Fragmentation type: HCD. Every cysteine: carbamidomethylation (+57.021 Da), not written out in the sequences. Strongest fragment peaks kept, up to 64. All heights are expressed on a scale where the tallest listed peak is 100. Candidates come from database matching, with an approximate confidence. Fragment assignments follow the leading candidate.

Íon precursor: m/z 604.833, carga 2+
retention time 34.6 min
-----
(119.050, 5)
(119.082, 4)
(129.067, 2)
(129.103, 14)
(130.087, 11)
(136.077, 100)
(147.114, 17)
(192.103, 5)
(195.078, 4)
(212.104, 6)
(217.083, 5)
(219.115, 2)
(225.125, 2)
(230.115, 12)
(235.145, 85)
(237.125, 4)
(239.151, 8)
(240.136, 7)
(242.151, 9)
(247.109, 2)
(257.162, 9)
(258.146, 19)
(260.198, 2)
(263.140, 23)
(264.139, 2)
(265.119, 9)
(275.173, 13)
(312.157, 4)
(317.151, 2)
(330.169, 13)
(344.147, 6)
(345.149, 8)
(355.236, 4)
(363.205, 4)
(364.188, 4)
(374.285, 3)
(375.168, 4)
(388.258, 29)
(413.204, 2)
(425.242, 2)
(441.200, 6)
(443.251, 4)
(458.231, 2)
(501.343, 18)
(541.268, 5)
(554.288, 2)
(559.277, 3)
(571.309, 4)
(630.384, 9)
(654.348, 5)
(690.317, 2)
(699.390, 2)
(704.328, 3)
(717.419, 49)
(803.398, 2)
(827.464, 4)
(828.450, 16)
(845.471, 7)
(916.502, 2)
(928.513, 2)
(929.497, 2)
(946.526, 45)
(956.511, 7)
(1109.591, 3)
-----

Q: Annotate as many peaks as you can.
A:
immonium Y	136.077
a2	235.145
y6	717.419
y8	946.526
y3	388.258
b2	263.140
y2-NH3	258.146
y4	501.343
y1	147.114
y7-NH3	828.450
y1-H2O	129.103
y2	275.173
internal-SEI	330.169
internal-TQ	230.115
y1-NH3	130.087
internal-LQ	242.151
y5	630.384
internal-YT	265.119
y2-H2O	257.162
y7	845.471
internal-TQ-H2O	212.104
internal-SE	217.083
internal-SEI-H2O	312.157
internal-SEIL	443.251
internal-YT-CO	237.125
y7-H2O	827.464
internal-ILQ	355.236
b3	364.188
y9	1109.591
y8-NH3	929.497
internal-QSEI	458.231
b6-H2O	690.317
b7-H2O	803.398
internal-YT-H2O	247.109
y8-H2O	928.513

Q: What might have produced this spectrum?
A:
- VYTQSEILQK: almost certain

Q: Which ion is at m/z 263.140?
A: It is b2 at m/z 263.140: the first 2 residues (VY), charge 1+.

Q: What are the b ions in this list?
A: b2 and b3.

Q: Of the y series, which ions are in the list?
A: y1, y2, y3, y4, y5, y6, y7, y8 and y9.

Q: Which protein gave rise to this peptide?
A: Vacuolar protein sorting-associated protein 45 (VPS45, Q9NRW7), residues 38 to 47.